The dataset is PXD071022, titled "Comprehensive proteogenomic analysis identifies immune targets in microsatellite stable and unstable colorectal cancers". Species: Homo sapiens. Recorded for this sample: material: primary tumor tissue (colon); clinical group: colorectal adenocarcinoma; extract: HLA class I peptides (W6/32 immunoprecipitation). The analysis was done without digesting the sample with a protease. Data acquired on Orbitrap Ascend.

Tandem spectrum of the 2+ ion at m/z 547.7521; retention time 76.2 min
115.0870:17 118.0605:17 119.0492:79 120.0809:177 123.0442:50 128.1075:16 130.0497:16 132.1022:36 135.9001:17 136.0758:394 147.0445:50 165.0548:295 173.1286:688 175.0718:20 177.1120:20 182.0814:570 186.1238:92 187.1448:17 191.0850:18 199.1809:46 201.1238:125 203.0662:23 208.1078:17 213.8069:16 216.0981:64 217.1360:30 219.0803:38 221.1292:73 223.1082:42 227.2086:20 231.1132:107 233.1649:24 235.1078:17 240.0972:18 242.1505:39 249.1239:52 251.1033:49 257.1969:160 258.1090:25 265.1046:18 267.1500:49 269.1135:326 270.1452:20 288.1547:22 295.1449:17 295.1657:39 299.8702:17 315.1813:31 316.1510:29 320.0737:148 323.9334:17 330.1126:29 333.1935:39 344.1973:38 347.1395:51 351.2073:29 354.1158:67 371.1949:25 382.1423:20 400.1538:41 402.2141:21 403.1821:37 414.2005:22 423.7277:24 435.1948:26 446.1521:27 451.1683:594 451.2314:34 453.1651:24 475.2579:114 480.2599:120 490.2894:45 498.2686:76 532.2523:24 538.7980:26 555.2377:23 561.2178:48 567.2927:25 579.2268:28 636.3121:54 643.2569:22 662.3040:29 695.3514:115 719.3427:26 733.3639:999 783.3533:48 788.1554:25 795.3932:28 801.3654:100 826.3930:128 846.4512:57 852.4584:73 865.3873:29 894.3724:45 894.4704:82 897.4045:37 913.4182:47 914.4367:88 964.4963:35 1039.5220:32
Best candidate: GKFFSQMSY (very high)
Modifications: none; Formula: C51H71N11O14S; Error: -0.6 ppm; Explained intensity: 27%; Cleavages seen: 7 of 8; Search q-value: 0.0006; Protein match: Zinc finger protein 12 (ZNF12, P17014); Protein positions: 555-563; Taxon: Homo sapiens; Observed mass: 1093.490 Da
Assignments:
120.0809 F immonium
136.0758 Y immonium
182.0814 y(1)
186.1238 b(2)
251.1033 y(2)-H2O
269.1135 y(2)
315.1813 b(3)-H2O
333.1935 b(3)
347.1395 SQM internal
382.1423 y(3)-H2O
400.1538 y(3)
480.2599 b(4)
567.2927 b(5)
695.3514 b(6)
826.3930 b(7)
913.4182 b(8)